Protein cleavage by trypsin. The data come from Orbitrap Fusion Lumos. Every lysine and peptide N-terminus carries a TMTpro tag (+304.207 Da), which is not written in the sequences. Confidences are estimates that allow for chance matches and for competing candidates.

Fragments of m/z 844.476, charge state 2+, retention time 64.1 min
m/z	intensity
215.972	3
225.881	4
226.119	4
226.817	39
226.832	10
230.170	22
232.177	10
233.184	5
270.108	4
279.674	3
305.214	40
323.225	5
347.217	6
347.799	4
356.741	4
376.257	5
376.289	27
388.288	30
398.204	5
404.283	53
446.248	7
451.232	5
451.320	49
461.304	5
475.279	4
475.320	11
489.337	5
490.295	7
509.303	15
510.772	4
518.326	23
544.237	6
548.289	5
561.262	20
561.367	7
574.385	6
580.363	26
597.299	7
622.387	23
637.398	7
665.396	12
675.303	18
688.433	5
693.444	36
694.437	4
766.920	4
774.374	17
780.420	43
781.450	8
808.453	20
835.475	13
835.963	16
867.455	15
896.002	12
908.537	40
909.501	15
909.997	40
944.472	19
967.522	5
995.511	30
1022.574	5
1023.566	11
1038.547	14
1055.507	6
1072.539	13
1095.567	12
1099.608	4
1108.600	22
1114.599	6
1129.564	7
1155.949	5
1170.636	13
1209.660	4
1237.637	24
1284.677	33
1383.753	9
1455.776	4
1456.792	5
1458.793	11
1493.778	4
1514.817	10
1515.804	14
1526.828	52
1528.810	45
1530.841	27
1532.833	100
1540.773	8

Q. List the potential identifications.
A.
- VNFDSQLEK [99%]

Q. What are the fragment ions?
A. 305.21 (cleaved tag) | 376.29 (a1) | 404.28 (b1) | 451.32 (y1) | 518.33 (b2) | 580.36 (y2) | 637.40 (a3) | 665.40 (b3) | 693.44 (y3) | 780.42 (b4) | 835.48 (precursor-H2O(2+)) | 835.96 (precursor-NH3(2+)) | 867.46 (b5) | 908.54 (y5) | 967.52 (a6) | 995.51 (b6) | 1023.57 (y6) | 1108.60 (b7) | 1170.64 (y7) | 1237.64 (b8) | 1284.68 (y8)

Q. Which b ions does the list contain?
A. b1, b2, b3, b4, b5, b6, b7 and b8.